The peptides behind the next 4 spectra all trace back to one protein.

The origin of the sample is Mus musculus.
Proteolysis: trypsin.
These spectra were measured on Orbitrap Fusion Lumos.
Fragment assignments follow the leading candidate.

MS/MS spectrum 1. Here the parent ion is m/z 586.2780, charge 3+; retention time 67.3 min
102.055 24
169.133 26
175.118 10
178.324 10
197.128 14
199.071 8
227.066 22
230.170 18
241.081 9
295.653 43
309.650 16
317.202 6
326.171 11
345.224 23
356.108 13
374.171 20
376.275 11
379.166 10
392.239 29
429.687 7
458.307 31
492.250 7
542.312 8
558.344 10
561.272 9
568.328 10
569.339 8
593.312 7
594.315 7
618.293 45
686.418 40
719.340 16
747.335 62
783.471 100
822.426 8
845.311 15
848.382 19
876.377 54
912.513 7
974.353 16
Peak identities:
102.055,immonium E
169.133,int. PV-CO
175.118,y1
197.128,int. PV
230.170,intact tag
326.171,int. EPV
345.224,y3
379.166,b1
392.239,y7++
458.307,y4
492.250,b2
561.272,b3-H3PO4
569.339,y5-H2O
618.293,b4-H3PO4
686.418,y6
747.335,b5-H3PO4
783.471,y7
845.311,b5
876.377,b6-H3PO4
912.513,y8
974.353,b6
First choice: (tmt)-C(mmts)LS(ph)GEEPVELGLR
Confidence: 0.99
Other contenders: n/a

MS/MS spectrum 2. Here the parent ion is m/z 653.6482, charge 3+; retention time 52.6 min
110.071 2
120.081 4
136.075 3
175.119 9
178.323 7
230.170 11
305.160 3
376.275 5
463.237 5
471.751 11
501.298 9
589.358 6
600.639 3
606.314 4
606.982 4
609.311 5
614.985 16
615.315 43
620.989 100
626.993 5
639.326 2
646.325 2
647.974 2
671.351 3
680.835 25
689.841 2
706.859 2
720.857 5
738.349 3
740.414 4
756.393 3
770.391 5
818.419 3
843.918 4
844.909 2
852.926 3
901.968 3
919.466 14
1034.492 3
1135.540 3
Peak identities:
120.081,immonium F
136.075,immonium Y
175.119,y1
230.170,intact tag
305.160,y2-NH3
471.751,b6-H3PO4++
501.298,b2
620.989,precursor-H3PO4+++
639.326,b9-H3PO4++
646.325,y10++
647.974,precursor-NH3+++
671.351,y5
680.835,y11-H3PO4++
720.857,b10-H3PO4++
738.349,y12-H3PO4++
770.391,b11-H3PO4++
818.419,y6
843.918,b12-H3PO4++
919.466,y7
1034.492,y8
1135.540,y9
First choice: (tmt)-RDS(ph)RTDTFSYVFR
Confidence: 0.95
Other contenders: n/a

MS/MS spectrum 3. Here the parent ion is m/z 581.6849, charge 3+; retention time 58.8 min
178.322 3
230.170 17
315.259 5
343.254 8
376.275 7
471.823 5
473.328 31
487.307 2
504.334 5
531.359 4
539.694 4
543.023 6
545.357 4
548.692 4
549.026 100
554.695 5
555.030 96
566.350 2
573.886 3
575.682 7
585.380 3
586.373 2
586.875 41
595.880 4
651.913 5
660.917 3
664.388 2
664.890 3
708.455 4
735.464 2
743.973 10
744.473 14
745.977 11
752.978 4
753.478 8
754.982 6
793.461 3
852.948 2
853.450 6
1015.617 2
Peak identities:
230.170,intact tag
315.259,a1
343.254,b1
376.275,y1
471.823,b4++
473.328,y2
487.307,int. EK(tmt)
545.357,b5++
549.026,precursor-H3PO4+++
575.682,precursor-H2O+++
585.380,b3
586.875,b6-H3PO4++
651.913,y7-H3PO4++
First choice: (tmt)-ILEK(tmt)FT(ph)PK(tmt)
Confidence: 0.99
Other contenders: n/a

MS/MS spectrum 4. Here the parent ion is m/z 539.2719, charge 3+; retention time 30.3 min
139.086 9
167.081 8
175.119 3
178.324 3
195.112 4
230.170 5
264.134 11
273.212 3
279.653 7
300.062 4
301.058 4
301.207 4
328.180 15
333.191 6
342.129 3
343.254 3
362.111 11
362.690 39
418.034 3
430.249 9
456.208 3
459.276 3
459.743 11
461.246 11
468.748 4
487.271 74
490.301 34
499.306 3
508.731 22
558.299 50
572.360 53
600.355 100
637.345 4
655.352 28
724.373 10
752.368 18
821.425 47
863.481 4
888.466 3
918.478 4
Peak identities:
175.119,y1
195.112,int. PP
230.170,intact tag
273.212,a1
279.653,y6++
301.207,b1
328.180,y7++
333.191,y3
362.111,int. PPS(ph)
362.690,y8-H3PO4++
430.249,b2
459.276,a3
459.743,y10-H3PO4++
461.246,y5
487.271,b3
508.731,y10++
558.299,y6
572.360,a4
600.355,b4
637.345,y7-H2O
655.352,y7
724.373,y8-H3PO4
821.425,y9-H3PO4
863.481,b7-H3PO4
918.478,y10-H3PO4
First choice: (tmt)-AEGIPPS(ph)PPGAGTR
Confidence: 0.99
Other contenders: n/a

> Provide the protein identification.
Obscurin (Obscn, A2AAJ9).